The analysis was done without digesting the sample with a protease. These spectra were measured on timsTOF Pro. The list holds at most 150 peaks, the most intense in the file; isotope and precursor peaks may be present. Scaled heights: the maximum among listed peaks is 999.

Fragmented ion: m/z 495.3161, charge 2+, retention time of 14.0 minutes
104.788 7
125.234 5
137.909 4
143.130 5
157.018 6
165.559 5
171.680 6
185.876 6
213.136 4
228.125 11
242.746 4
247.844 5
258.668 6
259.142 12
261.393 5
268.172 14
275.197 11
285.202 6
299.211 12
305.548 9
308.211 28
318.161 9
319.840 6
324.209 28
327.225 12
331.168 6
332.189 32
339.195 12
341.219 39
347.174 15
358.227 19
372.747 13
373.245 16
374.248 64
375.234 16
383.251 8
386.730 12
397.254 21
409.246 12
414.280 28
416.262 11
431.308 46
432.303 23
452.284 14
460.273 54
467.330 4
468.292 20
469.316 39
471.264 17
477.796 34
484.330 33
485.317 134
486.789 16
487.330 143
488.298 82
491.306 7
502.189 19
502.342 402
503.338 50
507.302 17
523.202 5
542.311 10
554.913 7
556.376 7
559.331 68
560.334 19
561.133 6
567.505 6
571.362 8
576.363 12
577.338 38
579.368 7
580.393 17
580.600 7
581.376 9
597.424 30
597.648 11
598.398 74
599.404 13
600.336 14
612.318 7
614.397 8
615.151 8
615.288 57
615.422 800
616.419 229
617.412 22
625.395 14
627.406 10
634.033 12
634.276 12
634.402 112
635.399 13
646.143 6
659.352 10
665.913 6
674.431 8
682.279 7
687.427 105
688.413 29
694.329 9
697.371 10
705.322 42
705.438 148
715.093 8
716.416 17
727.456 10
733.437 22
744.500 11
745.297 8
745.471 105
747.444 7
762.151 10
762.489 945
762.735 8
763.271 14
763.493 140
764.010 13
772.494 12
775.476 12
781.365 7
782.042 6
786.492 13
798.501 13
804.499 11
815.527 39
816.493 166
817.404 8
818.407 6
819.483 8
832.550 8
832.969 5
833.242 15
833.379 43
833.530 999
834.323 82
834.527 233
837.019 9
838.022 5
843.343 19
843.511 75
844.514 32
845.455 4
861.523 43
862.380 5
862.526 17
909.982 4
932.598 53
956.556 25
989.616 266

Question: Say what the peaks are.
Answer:
285.202 int. RK
308.211 y5²⁺
373.245 y6-NH3²⁺
414.280 y3-NH3
431.308 y3
484.330 y4-H2O
485.317 y4-NH3
488.298 int. FLAR
502.342 y4
559.331 b6
560.334 b6 isotope
598.398 y5-NH3
599.404 y5-NH3 isotope
615.422 y5
745.471 y6-NH3
762.489 y6
763.493 y6 isotope
816.493 y7-NH3
833.530 y7
834.527 y7 isotope
843.511 b8
844.514 b8 isotope
932.598 y8
989.616 parent

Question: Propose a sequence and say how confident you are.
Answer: GVAFLARKK - near certain